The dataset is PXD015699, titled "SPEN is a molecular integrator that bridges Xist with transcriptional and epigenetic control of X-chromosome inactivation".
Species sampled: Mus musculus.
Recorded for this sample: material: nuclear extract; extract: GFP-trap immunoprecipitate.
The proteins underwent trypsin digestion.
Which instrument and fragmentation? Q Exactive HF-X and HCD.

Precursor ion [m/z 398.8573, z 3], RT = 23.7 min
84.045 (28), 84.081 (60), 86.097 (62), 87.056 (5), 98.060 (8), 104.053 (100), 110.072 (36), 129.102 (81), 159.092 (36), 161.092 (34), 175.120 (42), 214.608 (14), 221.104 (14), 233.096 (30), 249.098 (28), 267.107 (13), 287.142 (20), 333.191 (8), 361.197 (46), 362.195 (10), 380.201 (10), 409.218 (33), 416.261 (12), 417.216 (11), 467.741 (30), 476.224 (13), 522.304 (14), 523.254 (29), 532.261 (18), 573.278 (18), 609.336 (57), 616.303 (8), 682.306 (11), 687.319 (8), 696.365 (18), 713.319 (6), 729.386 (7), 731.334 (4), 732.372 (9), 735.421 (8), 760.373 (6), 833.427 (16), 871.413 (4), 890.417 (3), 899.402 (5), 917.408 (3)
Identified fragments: 333.191 is y2 | 732.372 is y5 | 833.427 is y6 | 417.216 is y6^2 | 467.741 is y7^2 | 532.261 is y8^2 | 129.102 is y1-H2O | 523.254 is y8-H2O^2 | 233.096 is a2 | 84.045 is E-H2O immonium | 84.081 is K-NH3 immonium | 104.053 is M immonium | 159.092 is W immonium
Possible sequences:
  METTDRQWK (confidence 99%)
Molecular formula: C50H79N15O17S
Share of listed intensity explained: 44%
Measured neutral mass: 1193.550 Da
Stretches of unproven order: D5-Q7, W8-K9
Looks chimeric with: TSSIYAR, 2+, precursor 399.21. Ions: 175.120 is y1 | 409.218 is y3 | 522.304 is y4 | 609.336 is y5 | 696.365 is y6